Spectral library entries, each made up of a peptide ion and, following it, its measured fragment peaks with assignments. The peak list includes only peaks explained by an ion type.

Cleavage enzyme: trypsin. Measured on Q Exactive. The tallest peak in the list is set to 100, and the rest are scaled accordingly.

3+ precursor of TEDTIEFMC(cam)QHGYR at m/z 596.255
110.071 / 12 immonium H, 120.081 / 24 immonium F, 133.043 / 10 immonium C(cam), 175.119 / 17 y1, 187.144 / 24 int TI-CO,
189.087 / 10 int DT-CO, 197.129 / 4 int TI-H2O, 199.071 / 7 int DT-H2O, 203.103 / 100 a2, 213.087 / 5 b2-H2O,
215.139 / 11 int TI, 217.082 / 21 int DT, 227.066 / 5 int ED-H2O, 231.098 / 47 b2, 243.134 / 15 int IE,
245.077 / 6 int ED, 249.124 / 11 int EF-CO, 277.119 / 7 int EF, 312.155 / 16 int DTI-H2O, 328.114 / 14 b3-H2O,
330.167 / 7 int DTI, 338.182 / 10 y2, 346.124 / 15 b3, 395.204 / 32 y3, 410.679 / 13 y6++,
429.163 / 6 b4-H2O, 447.173 / 4 b4, 459.208 / 5 int EDTI, 476.200 / 14 y7++, 532.263 / 28 y4,
549.734 / 21 y8++, 605.252 / 14 y9-H2O++, 614.256 / 9 y9++, 643.298 / 5 y5-NH3, 660.322 / 23 y5,
803.328 / 5 y6-NH3, 820.352 / 52 y6, 934.371 / 5 y7-NH3, 951.394 / 41 y7, 1081.437 / 4 y8-NH3,
1098.462 / 42 y8, 1209.492 / 5 y9-H2O, 1210.495 / 6 y9-H2O M+1, 1227.506 / 38 y9
Posterior probability: 0.99

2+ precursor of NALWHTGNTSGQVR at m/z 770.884
110.071 / 56 immonium H, 158.092 / 24 a2, 159.092 / 14 immonium W, 175.119 / 12 y1, 186.087 / 53 b2,
239.115 / 15 int HT, 271.178 / 8 a3, 282.145 / 12 b3-NH3, 299.172 / 53 b3, 324.146 / 24 int WH,
485.252 / 8 b4, 519.759 / 24 y10-H2O++, 528.763 / 29 y10++, 594.317 / 8 a5, 612.800 / 9 y11-H2O++,
613.295 / 14 y11-NH3++, 622.306 / 12 b5, 647.350 / 7 y6, 669.340 / 6 y12-H2O++, 761.394 / 6 y7,
818.412 / 67 y8, 901.448 / 8 y9-H2O, 919.458 / 100 y9, 1038.510 / 10 y10-H2O, 1056.518 / 92 y10,
1242.597 / 41 y11
Posterior probability: 0.99

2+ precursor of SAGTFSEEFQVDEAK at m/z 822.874
120.081 / 67 immonium F, 129.102 / 15 y1-H2O, 130.086 / 12 y1-NH3, 131.082 / 89 a2, 141.066 / 9 b2-H2O,
147.113 / 19 y1, 159.077 / 90 b2, 198.087 / 14 b3-H2O, 216.098 / 42 b3, 217.082 / 11 int SE,
218.150 / 39 y2, 228.135 / 11 int QV, 245.077 / 14 int DE, 276.135 / 23 int FQ, 289.151 / 17 a4,
299.136 / 56 b4-H2O, 317.146 / 37 b4, 329.183 / 21 y3-H2O, 346.125 / 16 int SEE, 347.193 / 23 y3,
387.167 / 19 int EFQ-H2O, 405.177 / 11 int EFQ, 446.205 / 24 b5-H2O, 462.220 / 53 y4, 493.192 / 11 int FSEE,
561.289 / 48 y5, 672.321 / 11 y6-NH3, 689.346 / 34 y6, 836.414 / 66 y7, 965.459 / 45 y8,
1076.492 / 10 y9-H2O, 1094.498 / 39 y9, 1163.530 / 15 y10-H2O, 1181.532 / 100 y10, 1310.586 / 9 y11-H2O,
1328.608 / 45 y11
Posterior probability: 0.99

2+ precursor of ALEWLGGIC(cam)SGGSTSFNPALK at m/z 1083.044
147.113 / 23 y1, 157.134 / 42 a2, 159.092 / 52 immonium W, 169.097 / 13 int PA, 185.129 / 72 b2,
228.134 / 16 int LGG, 243.135 / 9 int LE, 260.197 / 10 y2, 282.183 / 10 int PAL, 288.134 / 13 int EW-CO,
298.119 / 11 int EW-H2O, 314.171 / 95 b3, 316.130 / 24 int EW, 411.203 / 19 int LEW-H2O, 428.286 / 100 y4,
429.214 / 27 int LEW, 472.255 / 27 a4, 500.252 / 42 b4, 542.331 / 26 y5, 613.337 / 13 b5,
689.398 / 19 y6, 699.386 / 13 a7, 727.379 / 14 b7, 776.429 / 18 y7, 877.474 / 16 y8,
1078.549 / 24 y11, 1165.585 / 35 y12, 1325.610 / 54 y13, 1552.741 / 67 y16, 1665.819 / 24 y17
Posterior probability: 0.90

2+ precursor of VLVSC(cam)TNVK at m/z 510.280
185.165 / 100 a2, 187.107 / 5 int VS, 213.160 / 51 b2, 246.181 / 6 y2, 347.137 / 5 int VSC(cam),
360.224 / 5 y3, 461.272 / 9 y4, 463.160 / 6 int SC(cam)TN, 621.303 / 12 y5, 690.326 / 5 y6-H2O,
708.334 / 61 y6, 789.392 / 5 y7-H2O, 807.402 / 69 y7, 920.484 / 8 y8
Posterior probability: 0.99